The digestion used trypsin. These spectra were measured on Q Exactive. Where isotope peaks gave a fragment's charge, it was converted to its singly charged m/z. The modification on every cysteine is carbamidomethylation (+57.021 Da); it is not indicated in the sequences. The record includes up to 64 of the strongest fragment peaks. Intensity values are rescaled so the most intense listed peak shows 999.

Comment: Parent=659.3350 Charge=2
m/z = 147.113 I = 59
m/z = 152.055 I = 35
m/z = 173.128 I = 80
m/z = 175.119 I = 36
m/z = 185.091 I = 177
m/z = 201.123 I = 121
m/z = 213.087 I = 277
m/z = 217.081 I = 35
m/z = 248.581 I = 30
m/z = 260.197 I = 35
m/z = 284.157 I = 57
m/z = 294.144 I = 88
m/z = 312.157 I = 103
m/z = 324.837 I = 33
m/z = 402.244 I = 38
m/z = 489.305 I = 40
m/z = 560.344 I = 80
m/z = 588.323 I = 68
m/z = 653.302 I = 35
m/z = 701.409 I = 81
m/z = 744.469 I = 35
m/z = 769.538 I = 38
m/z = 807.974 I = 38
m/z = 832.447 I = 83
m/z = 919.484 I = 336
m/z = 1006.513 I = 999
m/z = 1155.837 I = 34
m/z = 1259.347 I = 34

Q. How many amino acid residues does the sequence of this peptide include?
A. 11 amino acid residues.

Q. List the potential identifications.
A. DPVSSMLWNIR (confidence 0.99)

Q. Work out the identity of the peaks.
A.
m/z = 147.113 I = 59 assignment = none
m/z = 152.055 I = 35 assignment = none
m/z = 173.128 I = 80 assignment = none
m/z = 175.119 I = 36 assignment = y1
m/z = 185.091 I = 177 assignment = a2
m/z = 201.123 I = 121 assignment = none
m/z = 213.087 I = 277 assignment = b2
m/z = 217.081 I = 35 assignment = none
m/z = 248.581 I = 30 assignment = none
m/z = 260.197 I = 35 assignment = none
m/z = 284.157 I = 57 assignment = a3
m/z = 294.144 I = 88 assignment = b3-H2O
m/z = 312.157 I = 103 assignment = b3
m/z = 324.837 I = 33 assignment = none
m/z = 402.244 I = 38 assignment = y3
m/z = 489.305 I = 40 assignment = none
m/z = 560.344 I = 80 assignment = none
m/z = 588.323 I = 68 assignment = y4
m/z = 653.302 I = 35 assignment = none
m/z = 701.409 I = 81 assignment = y5
m/z = 744.469 I = 35 assignment = none
m/z = 769.538 I = 38 assignment = none
m/z = 807.974 I = 38 assignment = none
m/z = 832.447 I = 83 assignment = y6
m/z = 919.484 I = 336 assignment = y7
m/z = 1006.513 I = 999 assignment = y8
m/z = 1155.837 I = 34 assignment = none
m/z = 1259.347 I = 34 assignment = none

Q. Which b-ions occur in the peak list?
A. b2 and b3.